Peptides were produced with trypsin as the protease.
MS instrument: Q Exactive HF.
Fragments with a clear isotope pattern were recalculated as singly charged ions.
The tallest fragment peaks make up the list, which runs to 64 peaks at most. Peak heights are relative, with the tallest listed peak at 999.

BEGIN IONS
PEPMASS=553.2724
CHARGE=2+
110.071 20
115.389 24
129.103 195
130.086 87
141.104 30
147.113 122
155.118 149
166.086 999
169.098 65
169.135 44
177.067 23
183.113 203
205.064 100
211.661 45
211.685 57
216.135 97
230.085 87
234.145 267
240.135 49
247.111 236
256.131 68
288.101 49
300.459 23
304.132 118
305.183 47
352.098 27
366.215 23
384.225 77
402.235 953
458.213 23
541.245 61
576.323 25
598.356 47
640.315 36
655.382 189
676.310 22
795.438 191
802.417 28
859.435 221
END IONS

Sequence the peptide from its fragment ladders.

The 2+ precursor ion, m/z 553.2724, has neutral mass 1104.530 Da.

Reading the y ions from the C-terminus, with water plus a proton (19.018) as the start:
y1 147.113: +128.095 = K
y2 234.145: +87.032 = S
y3 305.183: +71.038 = A
y4 402.235: +97.052 = P
y6 598.356: +196.121 = a gap that may be P + V (this step gives no order)
y7 655.382: +57.026 = G
y8 802.417: +147.035 = M(+15.99)
y9 859.435: +57.018 = G
How far from the last y ion to MH+? 246.10 = a gap that may be M(+15.99) + V (this step gives no order)

b ladder, read from the N-terminal end, beginning with a proton (1.007):
b2 247.111: +246.104 = a gap that may be M(+15.99) + V (this step gives no order)
b3 304.132: +57.021 = G

Sequence with mass gaps: [246.104]GM[Oxidation]G[196.121]PASK.

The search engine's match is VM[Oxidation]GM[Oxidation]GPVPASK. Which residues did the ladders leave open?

VM[Oxidation] weighs 246.104, for the gap of 246.104.
PV weighs 196.121, for the gap of 196.121.
Calculated mass 1104.531 Da; observed 1104.530 Da.

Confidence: 99%
Marked peaks:
129.103 y1-H2O
130.086 y1-NH3
141.104 int(PA-CO)
147.113 y1
169.098 int(PA)
183.113 b2-CH4SO
205.064 int(M[Oxidation]G)
216.135 y2-H2O
234.145 y2
240.135 b3-CH4SO
247.111 b2
256.131 int(PAS)
304.132 b3
305.183 y3
352.098 int(M[Oxidation]GM[Oxidation])
384.225 y4-H2O
402.235 y4
541.245 b6-CH4SO
598.356 y6
640.315 b7-CH4SO
655.382 y7
795.438 y9-CH4SO
802.417 y8
859.435 y9